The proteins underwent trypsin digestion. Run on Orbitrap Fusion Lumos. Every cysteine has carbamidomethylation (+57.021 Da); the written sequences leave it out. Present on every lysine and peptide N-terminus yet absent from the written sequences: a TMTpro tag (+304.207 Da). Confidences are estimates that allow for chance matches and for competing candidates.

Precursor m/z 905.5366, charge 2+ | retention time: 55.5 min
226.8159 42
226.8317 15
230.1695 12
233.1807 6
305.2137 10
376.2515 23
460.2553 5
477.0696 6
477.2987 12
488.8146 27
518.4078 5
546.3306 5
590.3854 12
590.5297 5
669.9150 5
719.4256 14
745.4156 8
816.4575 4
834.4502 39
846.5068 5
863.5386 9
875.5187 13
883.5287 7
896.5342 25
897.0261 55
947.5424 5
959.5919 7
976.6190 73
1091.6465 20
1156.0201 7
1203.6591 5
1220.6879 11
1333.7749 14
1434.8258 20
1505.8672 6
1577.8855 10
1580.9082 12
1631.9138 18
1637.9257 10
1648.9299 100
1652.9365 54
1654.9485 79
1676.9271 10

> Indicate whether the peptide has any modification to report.
No, none to report.

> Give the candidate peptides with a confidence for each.
1. ATLEDLGQAKR - secure

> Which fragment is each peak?
  305.2137 cleaved tag
  376.2515 b1
  477.2987 b2
  488.8146 y6++
  546.3306 y7++
  590.3854 b3
  719.4256 b4
  834.4502 b5
  846.5068 y5-NH3
  863.5386 y5
  896.5342 precursor-H2O++
  897.0261 precursor-NH3++
  947.5424 b6
  959.5919 y6-NH3
  976.6190 y6
  1091.6465 y7
  1203.6591 b9
  1220.6879 y8
  1333.7749 y9
  1434.8258 y10

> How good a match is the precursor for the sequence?
Using the theoretical m/z of 905.5375, one obtains an error of -1.0 ppm.

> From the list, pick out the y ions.
y5, y6, y7, y8, y9 and y10.

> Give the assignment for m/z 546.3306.
Assignment for m/z 546.3306: y7++, i.e. the last 7 residues (DLGQAKR), charge 2+.